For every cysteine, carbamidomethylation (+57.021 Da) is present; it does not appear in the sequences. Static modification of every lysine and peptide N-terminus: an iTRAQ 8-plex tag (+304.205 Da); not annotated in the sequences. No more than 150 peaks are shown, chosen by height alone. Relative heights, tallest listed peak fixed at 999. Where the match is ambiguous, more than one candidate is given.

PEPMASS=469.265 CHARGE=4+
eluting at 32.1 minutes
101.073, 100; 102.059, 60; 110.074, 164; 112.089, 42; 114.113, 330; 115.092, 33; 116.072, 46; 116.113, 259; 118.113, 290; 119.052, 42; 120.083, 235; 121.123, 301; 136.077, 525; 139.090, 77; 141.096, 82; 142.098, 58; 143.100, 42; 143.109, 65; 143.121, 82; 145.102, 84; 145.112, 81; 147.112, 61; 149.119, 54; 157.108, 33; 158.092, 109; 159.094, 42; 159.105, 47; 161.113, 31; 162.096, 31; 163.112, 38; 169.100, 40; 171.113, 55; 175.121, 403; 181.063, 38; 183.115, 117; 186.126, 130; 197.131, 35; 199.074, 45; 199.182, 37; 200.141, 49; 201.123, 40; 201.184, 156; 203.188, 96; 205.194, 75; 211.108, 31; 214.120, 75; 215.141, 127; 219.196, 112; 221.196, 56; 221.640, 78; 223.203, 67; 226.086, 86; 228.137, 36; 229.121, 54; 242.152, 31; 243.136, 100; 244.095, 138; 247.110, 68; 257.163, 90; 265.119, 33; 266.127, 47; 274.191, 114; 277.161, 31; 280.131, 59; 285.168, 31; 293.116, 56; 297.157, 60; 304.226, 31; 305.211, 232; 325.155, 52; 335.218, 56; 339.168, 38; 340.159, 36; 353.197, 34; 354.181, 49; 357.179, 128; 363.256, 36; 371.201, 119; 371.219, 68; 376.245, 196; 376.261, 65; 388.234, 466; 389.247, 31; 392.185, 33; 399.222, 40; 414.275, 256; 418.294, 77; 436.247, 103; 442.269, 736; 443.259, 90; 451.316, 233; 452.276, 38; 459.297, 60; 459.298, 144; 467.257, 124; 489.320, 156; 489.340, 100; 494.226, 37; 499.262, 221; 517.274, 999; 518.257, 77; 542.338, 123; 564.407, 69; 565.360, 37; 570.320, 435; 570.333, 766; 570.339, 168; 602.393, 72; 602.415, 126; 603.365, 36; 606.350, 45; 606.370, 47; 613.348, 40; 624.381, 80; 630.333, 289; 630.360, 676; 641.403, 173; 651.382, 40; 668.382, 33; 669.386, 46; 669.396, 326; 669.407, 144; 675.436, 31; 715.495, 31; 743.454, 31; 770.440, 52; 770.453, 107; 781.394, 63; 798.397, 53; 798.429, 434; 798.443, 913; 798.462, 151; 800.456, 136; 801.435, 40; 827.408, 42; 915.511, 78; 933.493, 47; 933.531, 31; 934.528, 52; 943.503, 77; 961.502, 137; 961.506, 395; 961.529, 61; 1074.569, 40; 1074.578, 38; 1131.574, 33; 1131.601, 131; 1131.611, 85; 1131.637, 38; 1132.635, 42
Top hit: HQVEYLGLLENVR [99%]
Mods: only the fixed ones
Monoisotopic mass: 1873.0365 Da
Backbone bonds with an ion: 12 of 12
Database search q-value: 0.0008
Observed mass: 1873.031 Da
Order not fixed by the main ion series: none
Annotation: 110.074 Imm-H, 114.113 tag reporter, 116.113 tag reporter, 118.113 tag reporter, 136.077 Imm-Y, 157.108 y1-18, 158.092 y1-17, 171.113 int LG, 175.121 y1, 186.126 int NV-28, 201.123 int VE-28, 211.108 int VE-18, 214.120 int NV, 215.141 int LE-28, 221.640 b1(2+), 229.121 int VE, 243.136 int LE, 244.095 int EN, 257.163 y2-17, 265.119 int EY-28, 274.191 y2, 277.161 b2-17(2+), 293.116 int EY, 305.211 intact tag, 339.168 int QVE-18, 357.179 int QVE, 371.201 y3-17, 388.234 y3, 392.185 int VEY, 414.275 a1, 442.269 b1, 499.262 y4-18, 517.274 y4, 542.338 a2, 570.333 b2, 630.360 y5, 641.403 a3, 651.382 b3-18, 669.396 b3, 743.454 y6, 770.453 a4, 798.443 b4, 800.456 y7, 943.503 b5-18, 961.506 b5, 1074.578 b6, 1131.611 b7

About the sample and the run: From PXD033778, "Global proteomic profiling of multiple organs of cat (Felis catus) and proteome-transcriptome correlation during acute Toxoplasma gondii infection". The specimen is from Felis catus. Sample details: time: 7 days post-infection. Proteins were proteolysed with trypsin. Instrument: TripleTOF 5600.